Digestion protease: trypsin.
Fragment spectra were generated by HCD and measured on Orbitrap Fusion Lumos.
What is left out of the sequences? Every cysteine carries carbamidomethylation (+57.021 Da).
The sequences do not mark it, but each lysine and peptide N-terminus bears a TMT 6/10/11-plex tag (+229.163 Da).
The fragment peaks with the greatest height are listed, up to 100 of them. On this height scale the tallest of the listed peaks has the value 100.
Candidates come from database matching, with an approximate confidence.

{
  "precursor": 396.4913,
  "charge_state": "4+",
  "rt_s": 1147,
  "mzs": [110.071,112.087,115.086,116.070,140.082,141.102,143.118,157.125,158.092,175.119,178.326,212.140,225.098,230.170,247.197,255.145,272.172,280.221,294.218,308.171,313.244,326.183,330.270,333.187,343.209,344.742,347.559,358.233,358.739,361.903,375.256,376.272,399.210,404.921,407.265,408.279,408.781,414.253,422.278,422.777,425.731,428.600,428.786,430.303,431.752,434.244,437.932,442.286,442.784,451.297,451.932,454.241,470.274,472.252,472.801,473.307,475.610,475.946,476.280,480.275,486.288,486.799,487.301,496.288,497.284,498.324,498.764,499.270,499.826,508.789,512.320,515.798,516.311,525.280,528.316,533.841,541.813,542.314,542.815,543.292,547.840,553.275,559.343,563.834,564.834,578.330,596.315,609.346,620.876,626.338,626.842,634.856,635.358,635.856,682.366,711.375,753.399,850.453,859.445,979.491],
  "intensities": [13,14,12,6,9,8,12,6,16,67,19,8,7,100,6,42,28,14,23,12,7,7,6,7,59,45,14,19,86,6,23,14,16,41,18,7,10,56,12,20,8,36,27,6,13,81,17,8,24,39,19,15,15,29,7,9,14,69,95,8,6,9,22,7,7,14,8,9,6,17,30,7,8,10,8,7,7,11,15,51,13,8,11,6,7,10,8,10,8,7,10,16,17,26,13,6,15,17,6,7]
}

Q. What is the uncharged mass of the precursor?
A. Using (m/z − 1.00728) × 4, the mass is 1581.936 Da.

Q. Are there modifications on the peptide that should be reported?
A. Nope.

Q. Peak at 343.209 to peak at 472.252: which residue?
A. That is a gap of 129.043, so it matches glutamate (E) (residue mass 129.043).

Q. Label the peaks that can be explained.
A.
112.087: Imm-R-NH3
158.092: y1-NH3
175.119: y1
230.170: intact tag
255.145: y2-NH3
272.172: y2
294.218: b1++
326.183: y3-NH3
343.209: y3
347.559: b5+++
358.739: b2++
407.265: b3++
414.253: b7+++
425.731: y8-NH3++
434.244: y8++
437.932: b8+++
442.784: b4++
454.241: y4-H2O
472.252: y4
498.764: y9++
499.270: y9++ M+1
512.320: b5-NH3++
525.280: y5-H2O
528.316: prec+++
543.292: y5
547.840: b6-NH3++
596.315: int. PARAEA
620.876: b7++
682.366: y6-NH3
753.399: y7-NH3
850.453: y8-NH3
979.491: y9-NH3

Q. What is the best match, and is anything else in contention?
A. KEPARAEAPR - confident

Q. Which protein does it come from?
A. Microtubule-associated protein 1S (MAP1S, Q66K74), residues 504 to 513.